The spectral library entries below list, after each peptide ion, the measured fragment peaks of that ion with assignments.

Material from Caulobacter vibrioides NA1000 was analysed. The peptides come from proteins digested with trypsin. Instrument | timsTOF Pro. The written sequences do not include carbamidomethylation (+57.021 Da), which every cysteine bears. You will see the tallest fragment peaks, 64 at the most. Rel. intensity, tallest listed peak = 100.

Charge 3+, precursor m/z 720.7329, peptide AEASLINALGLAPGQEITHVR
242.146 <12>, 299.173 <24> [int INA], 334.139 <14>, 341.144 <10> [b4-H2O],
359.157 <23> [b4], 384.221 <12>, 393.178 <9>, 411.239 <16> [y3],
419.733 <9>, 442.279 <11>, 444.240 <9>, 448.257 <11>,
453.263 <9>, 454.233 <15> [b5-H2O], 456.312 <9>, 469.276 <32>,
470.252 <9> [y8^2], 478.270 <9>, 480.235 <13>, 483.207 <9>,
490.772 <10>, 499.281 <14>, 499.804 <19>, 512.293 <9> [y4],
513.286 <9>, 518.256 <16>, 523.765 <12>, 540.311 <31>,
546.652 <9>, 546.781 <14>, 548.286 <10>, 552.320 <15>,
554.797 <48>, 557.325 <13>, 564.710 <15>, 602.022 <12>,
602.294 <9>, 619.290 <12>, 625.375 <22> [y5], 639.350 <43> [y12^2],
640.857 <9>, 649.375 <11>, 651.383 <11>, 695.897 <22> [y13^2],
701.055 <12>, 731.412 <18> [y14^2], 736.350 <9>, 770.405 <15> [b8],
773.433 <10>, 788.427 <17> [y15^2], 789.938 <11>, 851.440 <9>,
901.509 <12> [y17^2], 924.499 <11>, 939.490 <51> [y8], 963.544 <9>,
1036.550 <100>, 1036.553 <91> [y9], 1039.568 <13>, 1107.590 <27> [y10],
1222.730 <26>, 1278.693 <10> [b14], 1688.938 <56> [y16], 1960.099 <62> [y19]
Estimated probability: 0.99